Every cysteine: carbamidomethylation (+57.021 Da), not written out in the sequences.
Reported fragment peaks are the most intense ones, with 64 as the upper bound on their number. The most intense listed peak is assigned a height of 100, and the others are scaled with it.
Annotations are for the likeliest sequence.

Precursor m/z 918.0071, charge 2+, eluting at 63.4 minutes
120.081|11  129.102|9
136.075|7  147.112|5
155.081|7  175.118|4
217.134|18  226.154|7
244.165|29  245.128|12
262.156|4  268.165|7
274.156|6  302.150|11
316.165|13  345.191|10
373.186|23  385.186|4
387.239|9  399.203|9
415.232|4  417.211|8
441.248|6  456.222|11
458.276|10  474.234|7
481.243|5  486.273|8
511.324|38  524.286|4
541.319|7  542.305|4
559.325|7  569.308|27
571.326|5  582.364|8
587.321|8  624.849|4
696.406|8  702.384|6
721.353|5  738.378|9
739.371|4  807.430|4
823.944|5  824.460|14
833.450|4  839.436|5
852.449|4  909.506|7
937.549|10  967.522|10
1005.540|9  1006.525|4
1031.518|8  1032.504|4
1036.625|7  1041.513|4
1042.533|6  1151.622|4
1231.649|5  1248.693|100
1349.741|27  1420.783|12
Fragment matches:
y(1): 147.112
y(2): 244.165
y(5): 511.324
y(6): 582.364
y(7): 696.406
y(8): 824.460
y(9): 937.549
y(10): 1036.625
y(11): 1151.622
y(12): 1248.693
y(12)^2: 624.849
y(13): 1349.741
y(14): 1420.783
b(3): 268.165
b(4): 415.232
b(5): 486.273
b(6): 587.321
y(1)-18: 129.102
y(2)-18: 226.154
y(8)-17: 807.430
y(12)-17: 1231.649
y(14)-17^2: 702.384
y(16)-18^2: 823.944
y(17)-18^2: 852.449
b(6)-18: 569.308
a(4): 387.239
a(5): 458.276
a(6): 559.325
precursor-17^2: 909.506
int GP: 155.081
int PF-28: 217.134
int PF: 245.128
int GPF: 302.150
int PFA: 316.165
int GPFA: 373.186
int PFAT: 417.211
imm F: 120.081
Top candidate: IGPFATPDVIQNAPGLPK
Chance of being right: 99%
Molecular formula: C85H135N21O24
Calculated mass: 1833.9989 Da
Precursor mass error: +0.4 ppm
Explained intensity: 75%
Protein's organism: Stylophora pistillata
Measured neutral mass: 1834.000 Da
Order not shown by the fragments: I1-P3, P14-L16

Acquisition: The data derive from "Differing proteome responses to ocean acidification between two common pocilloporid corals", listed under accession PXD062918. Organism: Stylophora pistillata. Sample details: material: whole body tissue; treatment: seawater pCO2 ~940 ppm; time: 62 days; medium: seawater at 28 C; method: Q Exactive HF, label-free. The proteins were cleaved with trypsin. MS/MS fragmentation: HCD.